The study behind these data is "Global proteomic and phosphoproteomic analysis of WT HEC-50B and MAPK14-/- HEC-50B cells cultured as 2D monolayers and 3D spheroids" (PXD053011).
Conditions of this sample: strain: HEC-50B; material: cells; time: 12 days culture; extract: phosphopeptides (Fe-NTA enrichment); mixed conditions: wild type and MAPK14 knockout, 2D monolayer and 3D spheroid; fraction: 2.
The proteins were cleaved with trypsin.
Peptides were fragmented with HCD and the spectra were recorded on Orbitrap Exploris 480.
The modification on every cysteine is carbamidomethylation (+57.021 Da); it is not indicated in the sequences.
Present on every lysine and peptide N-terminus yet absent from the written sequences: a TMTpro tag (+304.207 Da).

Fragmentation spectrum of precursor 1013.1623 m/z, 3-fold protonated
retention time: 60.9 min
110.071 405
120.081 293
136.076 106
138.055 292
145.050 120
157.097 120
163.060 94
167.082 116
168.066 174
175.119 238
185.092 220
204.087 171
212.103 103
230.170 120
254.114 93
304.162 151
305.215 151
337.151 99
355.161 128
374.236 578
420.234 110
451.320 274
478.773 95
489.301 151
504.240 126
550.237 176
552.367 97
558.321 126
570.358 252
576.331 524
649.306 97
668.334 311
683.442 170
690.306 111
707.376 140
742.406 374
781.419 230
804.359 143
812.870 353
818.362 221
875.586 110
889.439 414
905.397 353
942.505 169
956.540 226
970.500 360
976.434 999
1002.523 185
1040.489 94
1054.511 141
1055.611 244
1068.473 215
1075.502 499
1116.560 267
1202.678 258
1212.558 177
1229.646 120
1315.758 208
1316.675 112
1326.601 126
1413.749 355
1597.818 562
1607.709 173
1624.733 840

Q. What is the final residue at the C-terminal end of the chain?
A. Arginine, written R.

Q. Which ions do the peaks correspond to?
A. y1 = 175.12; y2 = 304.16; y4 = 504.24; y6 = 690.31; y8 = 818.36; y9 = 905.40; y10 = 976.43; y11 = 1075.50; y12 = 1212.56; y13 = 1326.60; y16 = 1624.73; y16++ = 812.87; b3 = 668.33; b4 = 781.42; b7 = 1054.51; y16-NH3 = 1607.71; y16-NH3++ = 804.36; b3-H3PO4 = 570.36; b4-H3PO4 = 683.44; b7-H3PO4 = 956.54; b8-H3PO4 = 1055.61; b9-H3PO4 = 1202.68; b10-H3PO4 = 1315.76; PN internal = 212.10; PNSNH internal = 550.24; PNSNHV internal = 649.31; immonium H = 110.07; immonium F = 120.08; tag ion = 305.22

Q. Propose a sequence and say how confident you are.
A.
  S(+79.97)PVIGSEVFLPNSNHVASGAGEAEER 0.99

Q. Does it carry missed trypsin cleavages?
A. No site was missed.

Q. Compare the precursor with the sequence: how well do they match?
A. The calculated m/z equals 1013.1578; accordingly, the error equals +4.5 ppm.

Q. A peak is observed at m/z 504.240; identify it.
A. That's y4 at m/z 504.240, in other words the last 4 residues (AEER), charge 1+.